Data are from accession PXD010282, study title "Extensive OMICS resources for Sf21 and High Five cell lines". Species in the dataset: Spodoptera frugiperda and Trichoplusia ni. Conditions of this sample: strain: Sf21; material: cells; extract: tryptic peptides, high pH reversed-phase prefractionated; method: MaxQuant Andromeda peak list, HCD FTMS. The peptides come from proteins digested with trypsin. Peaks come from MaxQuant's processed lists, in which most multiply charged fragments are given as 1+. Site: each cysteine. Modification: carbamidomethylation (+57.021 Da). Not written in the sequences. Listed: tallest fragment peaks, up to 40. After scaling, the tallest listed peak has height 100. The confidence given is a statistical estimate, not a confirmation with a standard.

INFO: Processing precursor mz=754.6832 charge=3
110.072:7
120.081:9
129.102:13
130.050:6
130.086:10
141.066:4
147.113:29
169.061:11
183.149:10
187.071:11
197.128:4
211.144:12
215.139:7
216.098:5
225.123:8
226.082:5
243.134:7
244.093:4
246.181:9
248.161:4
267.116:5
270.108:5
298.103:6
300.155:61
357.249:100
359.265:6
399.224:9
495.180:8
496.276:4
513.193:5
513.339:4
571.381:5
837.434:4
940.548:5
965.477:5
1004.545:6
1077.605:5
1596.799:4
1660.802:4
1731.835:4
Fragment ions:
m/z 147.113: y(1)
m/z 246.181: y(2)
m/z 359.265: y(3)
m/z 1004.545: y(9)
m/z 1660.802: y(14)
m/z 1731.835: y(15)
m/z 187.071: b(2)
m/z 129.102: y(1)-H2O
m/z 130.086: y(1)-NH3
m/z 940.548: y(9)-CH4SO
m/z 1077.605: y(10)-CH4SO
m/z 1596.799: y(14)-CH4SO
m/z 169.061: b(2)-H2O
m/z 298.103: b(3)-H2O
m/z 513.193: b(5)-H2O
m/z 110.072: H immonium
m/z 120.081: F immonium
Interpretation: EGENTADQEFHGLDM[+15.9949]NVLVK
How sure: 0.90
Formula: C95H148N26O36S
Bonds covered: 7 of 19
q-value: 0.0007
Stretches of unproven order: E1-G2, E3-T5, D7-H11, G12-V17